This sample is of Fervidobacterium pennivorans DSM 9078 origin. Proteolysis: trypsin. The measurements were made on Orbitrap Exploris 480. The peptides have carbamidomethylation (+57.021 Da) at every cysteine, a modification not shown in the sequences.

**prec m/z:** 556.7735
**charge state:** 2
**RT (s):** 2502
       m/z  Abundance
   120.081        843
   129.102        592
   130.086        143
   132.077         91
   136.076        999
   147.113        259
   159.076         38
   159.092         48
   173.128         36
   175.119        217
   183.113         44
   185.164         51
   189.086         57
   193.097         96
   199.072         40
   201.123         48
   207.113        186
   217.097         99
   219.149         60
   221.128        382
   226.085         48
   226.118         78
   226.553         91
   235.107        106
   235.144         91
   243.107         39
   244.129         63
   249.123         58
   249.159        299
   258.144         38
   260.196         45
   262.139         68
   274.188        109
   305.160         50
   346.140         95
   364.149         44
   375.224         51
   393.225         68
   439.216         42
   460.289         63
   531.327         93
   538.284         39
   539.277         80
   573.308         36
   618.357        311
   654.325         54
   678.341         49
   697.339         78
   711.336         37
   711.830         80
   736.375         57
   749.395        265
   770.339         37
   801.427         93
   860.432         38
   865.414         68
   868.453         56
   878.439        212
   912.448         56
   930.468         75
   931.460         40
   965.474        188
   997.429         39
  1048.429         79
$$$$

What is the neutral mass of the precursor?
The calculation (m/z − 1.00728) × 2 returns 1111.532 Da.

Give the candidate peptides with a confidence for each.
FSEMSATIAR (confident, 99%)

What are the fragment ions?
y1 at 175.119; y4 at 460.289; y5 at 531.327; y6 at 618.357; y7 at 749.395; y8 at 878.439; y9 at 965.474; b2 at 235.107; b3 at 364.149; y8-H2O at 860.432; b2-H2O at 217.097; b3-H2O at 346.140; a2 at 207.113; immonium F at 120.081

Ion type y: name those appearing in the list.
y1, y4, y5, y6, y7, y8 and y9.